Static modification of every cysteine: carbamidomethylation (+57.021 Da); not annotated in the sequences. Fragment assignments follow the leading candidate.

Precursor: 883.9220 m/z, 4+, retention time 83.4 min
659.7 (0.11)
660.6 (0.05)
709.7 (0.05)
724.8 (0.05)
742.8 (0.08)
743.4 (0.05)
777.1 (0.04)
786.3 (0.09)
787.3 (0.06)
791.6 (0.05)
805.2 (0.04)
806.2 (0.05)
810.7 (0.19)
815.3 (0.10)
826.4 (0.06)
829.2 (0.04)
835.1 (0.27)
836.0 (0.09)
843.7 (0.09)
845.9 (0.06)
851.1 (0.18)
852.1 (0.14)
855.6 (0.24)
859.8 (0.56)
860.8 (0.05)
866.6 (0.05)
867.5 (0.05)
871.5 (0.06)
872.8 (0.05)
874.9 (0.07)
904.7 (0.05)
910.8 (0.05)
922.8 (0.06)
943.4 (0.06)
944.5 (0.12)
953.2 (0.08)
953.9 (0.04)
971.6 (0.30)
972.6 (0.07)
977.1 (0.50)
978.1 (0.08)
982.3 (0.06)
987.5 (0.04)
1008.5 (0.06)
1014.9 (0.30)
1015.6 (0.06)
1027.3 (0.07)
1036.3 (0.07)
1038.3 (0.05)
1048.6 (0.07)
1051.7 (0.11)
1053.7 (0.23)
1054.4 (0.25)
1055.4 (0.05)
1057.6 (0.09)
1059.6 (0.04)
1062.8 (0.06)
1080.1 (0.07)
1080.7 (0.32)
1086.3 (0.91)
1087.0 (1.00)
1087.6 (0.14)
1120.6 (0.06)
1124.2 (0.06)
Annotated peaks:
y20^2	1087.0
prec-H3PO4^4	859.8
y18^2	971.6
y15^2	835.1
y22^3	810.7
b10-NH3 or b31-H3PO4^3	1087.6
b20-H3PO4^2	1059.6
What it could be:
1. YLSQLAEEGLKETEGTDSPS[Phospho]PERGGIGPHLER - 75%
2. YLSQLAEEGLKETEGTDS[Phospho]PSPERGGIGPHLER - 20%
The site of the modification is ambiguous.
Species: Mus musculus

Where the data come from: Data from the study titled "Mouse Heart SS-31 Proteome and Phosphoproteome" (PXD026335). Sampled organism(s): Mus musculus. The sample: material: heart; extract: phosphopeptide enrichment (Fe-IMAC); method: LTQ Orbitrap Velos, CID ion trap MS/MS. The proteins had been digested by trypsin. Fragment ions were generated by CID. Low-resolution MS/MS; allow 0.5 m/z on fragment masses.